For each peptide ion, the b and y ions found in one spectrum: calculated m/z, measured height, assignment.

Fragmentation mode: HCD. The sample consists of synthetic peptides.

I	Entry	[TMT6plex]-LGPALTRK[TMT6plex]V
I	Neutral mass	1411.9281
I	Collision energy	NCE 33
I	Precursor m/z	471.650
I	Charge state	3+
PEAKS
> 316.2263/5% y(3)²⁺
> 343.2543/24% b(1)
> 366.7501/6% y(4)²⁺
> 400.2757/47% b(2)
> 423.2921/20% y(5)²⁺
> 469.8029/28% b(7)²⁺
> 475.3441/54% y(2)
> 497.3285/2% b(3)
> 507.3371/14% y(7)²⁺
> 535.8478/80% y(8)²⁺
> 568.3656/100% b(4)
> 681.4497/30% b(5)
> 782.4974/4% b(6)
> 1070.6884/2% y(8)
END

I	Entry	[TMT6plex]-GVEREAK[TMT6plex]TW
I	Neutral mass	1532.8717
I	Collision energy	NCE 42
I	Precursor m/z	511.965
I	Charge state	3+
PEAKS
> 205.0972/38% y(1)
> 287.1917/29% b(1)
> 306.1448/35% y(2)
> 336.2055/32% b(4)²⁺
> 386.2601/100% b(2)
> 400.7268/13% b(5)²⁺
> 436.2454/8% b(6)²⁺
> 510.2954/29% y(6)²⁺
> 515.3027/79% b(3)
> 624.3509/9% y(8)²⁺
> 663.4027/32% y(3)
> 734.4398/34% y(4)
> 863.4824/20% y(5)
> 871.4835/24% b(6)
END

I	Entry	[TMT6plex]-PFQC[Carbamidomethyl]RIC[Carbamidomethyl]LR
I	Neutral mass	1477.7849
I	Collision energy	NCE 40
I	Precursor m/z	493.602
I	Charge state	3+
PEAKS
> 175.1190/100% y(1)
> 281.1625/1% y(4)²⁺
> 288.2030/9% y(2)
> 327.2230/3% b(1)
> 359.2130/4% y(5)²⁺
> 448.2337/25% y(3)
> 459.7445/11% b(5)²⁺
> 474.2914/25% b(2)
> 516.2866/3% b(6)²⁺
> 561.3177/21% y(4)
> 576.7919/5% y(8)²⁺
> 596.3019/8% b(7)²⁺
> 602.3500/12% b(3)
> 762.3806/5% b(4)
END

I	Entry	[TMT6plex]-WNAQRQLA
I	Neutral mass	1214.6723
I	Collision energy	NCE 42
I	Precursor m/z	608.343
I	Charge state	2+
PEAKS
> 203.1390/14% y(2)
> 331.1976/5% y(3)
> 416.2495/42% b(1)
> 443.2483/69% b(5)²⁺
> 487.2987/17% y(4)
> 507.2776/25% b(6)²⁺
> 530.2924/100% b(2)
> 563.8196/6% b(7)²⁺
> 601.3296/87% b(3)
> 615.3573/12% y(5)
> 686.3944/20% y(6)
> 729.3881/68% b(4)
> 800.4373/48% y(7)
> 885.4893/10% b(5)
END

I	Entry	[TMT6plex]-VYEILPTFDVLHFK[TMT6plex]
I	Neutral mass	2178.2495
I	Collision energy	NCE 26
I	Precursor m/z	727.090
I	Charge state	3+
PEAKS
> 329.2386/11% b(1)
> 330.7052/70% y(3)²⁺
> 376.2757/38% y(1)
> 387.2472/28% y(4)²⁺
> 436.7814/26% y(5)²⁺
> 492.3019/2% b(2)
> 494.2949/6% y(6)²⁺
> 523.3442/80% y(2)
> 567.8291/6% y(7)²⁺
> 621.3445/10% b(3)
> 660.4031/87% y(3)
> 666.8793/34% y(9)²⁺
> 723.4213/6% y(10)²⁺
> 734.4286/23% b(4)
> 773.4871/32% y(4)
> 779.9634/5% y(11)²⁺
> 828.9636/49% b(12)²⁺
> 844.4847/3% y(12)²⁺
> 847.5127/100% b(5)
> 872.5555/5% y(5)
> 902.4978/27% b(13)²⁺
> 926.0164/15% y(13)²⁺
> 987.5825/7% y(6)
> 1045.6132/7% b(7)
> 1134.6509/2% y(7)
> 1235.6986/3% y(8)
> 1307.7085/25% b(9)
> 1332.7513/8% y(9)
> 1406.7769/15% b(10)
> 1519.8610/24% b(11)
END

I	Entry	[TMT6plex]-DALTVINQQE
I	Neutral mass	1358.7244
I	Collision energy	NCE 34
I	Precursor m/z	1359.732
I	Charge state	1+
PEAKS
> 148.0604/1% y(1)
> 276.1190/3% y(2)
> 345.1971/23% b(1)
> 416.2343/31% b(2)
> 518.2205/1% y(4)
> 529.3184/51% b(3)
> 630.3660/100% b(4)
> 729.4344/84% b(5)
> 842.5185/45% b(6)
> 956.5614/21% b(7)
> 1084.6200/11% b(8)
> 1212.6786/4% b(9)
END

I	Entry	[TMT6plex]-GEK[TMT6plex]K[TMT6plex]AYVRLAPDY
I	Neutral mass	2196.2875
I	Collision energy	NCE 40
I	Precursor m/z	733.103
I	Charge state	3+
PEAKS
> 182.0812/21% y(1)
> 287.1917/26% b(1)
> 297.1081/42% y(2)
> 387.2497/9% b(3)²⁺
> 394.1609/100% y(3)
> 416.2343/45% b(2)
> 417.2294/5% y(7)²⁺
> 465.1980/15% y(4)
> 565.8787/18% b(4)²⁺
> 601.3972/33% b(5)²⁺
> 682.9289/44% b(6)²⁺
> 712.9086/9% y(10)²⁺
> 732.4631/50% b(7)²⁺
> 734.3832/11% y(6)
> 773.4922/11% b(3)
> 810.5137/24% b(8)²⁺
> 833.4516/18% y(7)
> 891.5375/15% y(11)²⁺
> 996.5149/11% y(8)
> 1067.5520/14% y(9)
END

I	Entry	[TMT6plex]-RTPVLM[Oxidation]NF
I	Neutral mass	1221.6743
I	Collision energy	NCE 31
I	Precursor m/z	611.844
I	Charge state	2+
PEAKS
> 166.0863/35% y(1)
> 280.1292/41% y(2)
> 342.2237/21% b(4)²⁺
> 386.2713/17% b(1)
> 398.7657/45% b(5)²⁺
> 427.1646/18% y(3)
> 472.2834/91% b(6)²⁺
> 487.3190/17% b(2)
> 529.3049/100% b(7)²⁺
> 683.4402/42% b(4)
> 796.5242/88% b(5)
> 943.5596/39% b(6)
END